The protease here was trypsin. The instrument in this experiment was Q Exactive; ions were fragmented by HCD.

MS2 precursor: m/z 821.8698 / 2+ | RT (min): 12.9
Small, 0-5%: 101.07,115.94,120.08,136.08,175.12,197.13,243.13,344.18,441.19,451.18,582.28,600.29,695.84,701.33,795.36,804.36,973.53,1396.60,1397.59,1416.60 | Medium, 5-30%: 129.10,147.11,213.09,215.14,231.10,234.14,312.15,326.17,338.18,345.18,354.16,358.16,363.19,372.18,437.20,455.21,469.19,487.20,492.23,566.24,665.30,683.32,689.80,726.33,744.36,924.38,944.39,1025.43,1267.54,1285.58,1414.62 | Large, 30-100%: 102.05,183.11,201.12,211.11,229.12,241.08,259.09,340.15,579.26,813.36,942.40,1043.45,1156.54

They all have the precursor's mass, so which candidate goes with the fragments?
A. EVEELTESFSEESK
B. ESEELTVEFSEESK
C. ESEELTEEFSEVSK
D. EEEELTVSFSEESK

A, sequence EVEELTESFSEESK. A count of matched b and y ions gives 17 for A, 6 for B, 2 for C and 8 for D.

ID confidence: almost certain
Matched peaks: 102.05 is a1, 120.08 is imm. F, 129.10 is y1-H2O, 147.11 is y1, 197.13 is int(LT-H2O), 201.12 is a2, 211.11 is b2-H2O, 213.09 is int(TE-H2O), 215.14 is int(LT), 229.12 is b2, 231.10 is int(TE), 234.14 is y2, 241.08 is int(EE-H2O), 243.13 is int(EL), 259.09 is int(EE), 326.17 is int(ELT-H2O), 340.15 is b3-H2O, 344.18 is int(ELT), 345.18 is y3-H2O, 354.16 is int(EEL-H2O), 358.16 is b3, 363.19 is y3, 372.18 is int(EEL), 451.18 is int(ESFS), 469.19 is b4-H2O, 487.20 is b4, 492.23 is y4, 579.26 is y5, 582.28 is b5-H2O, 600.29 is b5, 683.32 is b6-H2O, 701.33 is b6, 726.33 is y6, 795.36 is y7-H2O, 813.36 is y7, 942.40 is y8, 1025.43 is y9-H2O, 1043.45 is y9, 1156.54 is y10, 1285.58 is y11, 1396.60 is y12-H2O, 1397.59 is y12-NH3, 1414.62 is y12